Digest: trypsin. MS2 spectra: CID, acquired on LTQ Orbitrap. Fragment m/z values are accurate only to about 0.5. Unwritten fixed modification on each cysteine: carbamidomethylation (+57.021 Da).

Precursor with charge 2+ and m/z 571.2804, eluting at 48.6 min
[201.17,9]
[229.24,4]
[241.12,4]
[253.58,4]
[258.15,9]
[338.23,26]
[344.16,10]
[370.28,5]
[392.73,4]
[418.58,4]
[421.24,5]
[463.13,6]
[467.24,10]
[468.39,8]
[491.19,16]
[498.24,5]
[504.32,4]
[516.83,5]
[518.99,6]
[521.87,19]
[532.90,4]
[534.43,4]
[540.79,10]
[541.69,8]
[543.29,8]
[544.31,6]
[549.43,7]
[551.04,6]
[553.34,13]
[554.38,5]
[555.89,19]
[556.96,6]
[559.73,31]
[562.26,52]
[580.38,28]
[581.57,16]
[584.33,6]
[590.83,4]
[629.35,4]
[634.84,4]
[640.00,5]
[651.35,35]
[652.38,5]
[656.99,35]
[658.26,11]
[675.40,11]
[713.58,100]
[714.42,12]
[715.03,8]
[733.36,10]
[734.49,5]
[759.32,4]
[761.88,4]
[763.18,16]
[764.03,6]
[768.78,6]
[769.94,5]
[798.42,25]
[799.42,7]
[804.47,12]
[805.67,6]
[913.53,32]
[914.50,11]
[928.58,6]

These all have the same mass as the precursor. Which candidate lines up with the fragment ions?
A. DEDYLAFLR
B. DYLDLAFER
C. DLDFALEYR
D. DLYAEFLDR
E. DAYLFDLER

Best fit: C
Totals of matched b and y ions: 1 for A, 1 for B, 12 for C, 3 for D and 1 for E.

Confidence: confident
Peak assignments: a2+ at 201.17, b2+ at 229.24, y2+ at 338.23, b3+ at 344.16, y3+ at 467.24, b4+ at 491.19, y4+ at 580.38, y5+ at 651.35, y5+ isotope at 652.38, b6+ at 675.40, y6+ at 798.42, y6+ isotope at 799.42, b7+ at 804.47, b7+ isotope at 805.67, y7+ at 913.53, y7+ isotope at 914.50